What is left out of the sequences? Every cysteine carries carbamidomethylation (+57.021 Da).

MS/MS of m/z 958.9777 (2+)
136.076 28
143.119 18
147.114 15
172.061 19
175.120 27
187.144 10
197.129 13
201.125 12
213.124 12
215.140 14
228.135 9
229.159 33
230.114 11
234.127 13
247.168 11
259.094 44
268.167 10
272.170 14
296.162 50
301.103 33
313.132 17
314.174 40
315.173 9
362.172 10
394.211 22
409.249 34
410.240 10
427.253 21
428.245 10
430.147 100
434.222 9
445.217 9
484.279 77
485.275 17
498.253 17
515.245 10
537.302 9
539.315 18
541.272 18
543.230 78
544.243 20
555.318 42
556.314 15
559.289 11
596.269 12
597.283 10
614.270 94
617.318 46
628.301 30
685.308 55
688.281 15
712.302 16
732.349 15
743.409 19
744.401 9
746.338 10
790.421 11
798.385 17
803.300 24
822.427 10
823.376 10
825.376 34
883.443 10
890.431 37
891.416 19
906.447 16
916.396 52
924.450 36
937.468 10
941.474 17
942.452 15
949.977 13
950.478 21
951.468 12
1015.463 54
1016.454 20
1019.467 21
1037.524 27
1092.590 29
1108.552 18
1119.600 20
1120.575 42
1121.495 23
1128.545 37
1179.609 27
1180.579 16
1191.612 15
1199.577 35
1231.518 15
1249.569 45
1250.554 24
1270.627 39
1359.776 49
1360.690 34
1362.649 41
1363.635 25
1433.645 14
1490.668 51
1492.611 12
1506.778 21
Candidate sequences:
1. [Formyl]-LATLGALETEGTDGHTFR | 90%
Modified residues: formylation on the N-terminus
Formula: C82H129N23O30
Calculated monoisotopic mass: 1915.9276 Da
Mass error: +6.9 ppm
Cleavages seen: 12 of 17
Protein match: Nucleoside diphosphate phosphatase ENTPD5 (ENTPD5, O75356)
Location: 252-269
Organism: Homo sapiens
Measured neutral mass: 1915.941 Da
Peak labels: 175.120: y1, 213.124: b2, 296.162: b3-H2O, 314.174: b3, 409.249: b4-H2O, 427.253: b4, 484.279: b5, 537.302: b6-H2O, 555.318: b6, 617.318: y5, 732.349: y6, 798.385: b16(2+), 890.431: y8, 949.977: p-H2O(2+), 950.478: p-NH3(2+), 1019.467: y9, 1231.518: y11-H2O, 1249.569: y11, 1362.649: y12, 1433.645: y13, 1490.668: y14

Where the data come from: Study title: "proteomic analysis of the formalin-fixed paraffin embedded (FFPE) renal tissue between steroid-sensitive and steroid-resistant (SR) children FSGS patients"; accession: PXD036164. The sample was sourced from Homo sapiens. Sample details: material: kidney biopsy, formalin-fixed paraffin-embedded; clinical group: focal segmental glomerulosclerosis (children). Digestion of the proteins employed trypsin. These are HCD spectra acquired on Q Exactive HF.